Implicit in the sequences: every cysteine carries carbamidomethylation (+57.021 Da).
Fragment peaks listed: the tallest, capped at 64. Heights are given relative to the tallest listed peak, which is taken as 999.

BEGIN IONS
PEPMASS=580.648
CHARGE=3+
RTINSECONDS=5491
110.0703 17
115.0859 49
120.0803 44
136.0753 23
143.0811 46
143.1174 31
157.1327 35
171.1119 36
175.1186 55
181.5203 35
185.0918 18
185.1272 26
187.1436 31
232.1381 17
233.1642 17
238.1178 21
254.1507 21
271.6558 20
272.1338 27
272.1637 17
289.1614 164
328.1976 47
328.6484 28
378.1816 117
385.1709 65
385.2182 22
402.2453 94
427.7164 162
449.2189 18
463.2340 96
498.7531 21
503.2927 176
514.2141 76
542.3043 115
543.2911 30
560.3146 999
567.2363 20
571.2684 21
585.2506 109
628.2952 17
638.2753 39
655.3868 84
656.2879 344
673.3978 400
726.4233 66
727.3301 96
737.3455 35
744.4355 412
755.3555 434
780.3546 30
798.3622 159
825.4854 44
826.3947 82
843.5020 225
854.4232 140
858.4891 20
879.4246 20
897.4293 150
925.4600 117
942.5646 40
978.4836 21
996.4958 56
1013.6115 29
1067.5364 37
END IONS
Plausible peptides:
#1 AAPSAEEAAVVALGTLGGR - 0.99
PTMs: none; Intensity explained: 75%; Bonds covered: 13 of 18; Source protein: Transcription initiation factor TFIID subunit TAF5 (TAF5, S8FCN0); Precursor neutral mass: 1738.922 Da
Explained peaks: 175.12 y1+ +R; 232.14 y2+ +G; 289.16 y3+ +G; 402.25 y4+ +L; 503.29 y5+ +T; 560.31 y6+ +G; 673.40 y7+ +L; 744.44 y8+ +A; 843.50 y9+ +V; 942.56 y10+ +V; 1013.61 y11+ +A; 143.08 b2+ +AA; 656.29 b7+; 727.33 b8+ +A; 798.36 b9+ +A; 897.43 b10+ +V; 996.50 b11+ +V; 1067.54 b12+ +A; 272.13 y3-NH3+; 385.22 y4-NH3+; 542.30 y6-H2O+; 543.29 y6-NH3+; 271.66 y6-H2O++; 655.39 y7-H2O+; 328.20 y7-H2O++; 726.42 y8-H2O+; 825.49 y9-H2O+; 638.28 b7-H2O+; 780.35 b9-H2O+; 879.42 b10-H2O+; 978.48 b11-H2O+; 115.09 a2+; 628.30 a7+; 143.12 int. AV-CO; 157.13 int. AL-CO; 171.11 int. AV; 185.09 int. PS; 185.13 int. AL; 385.17 int. PSAE; 514.21 int. PSAEE; 585.25 int. PSAEEA

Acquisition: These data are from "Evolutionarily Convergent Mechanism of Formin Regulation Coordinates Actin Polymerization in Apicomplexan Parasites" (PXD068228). Taxonomy: Toxoplasma gondii ME49. Experimental condition: strain: ME49; extract: in-gel tryptic digest. Enzyme: trypsin. Acquisition instrument: Orbitrap Eclipse.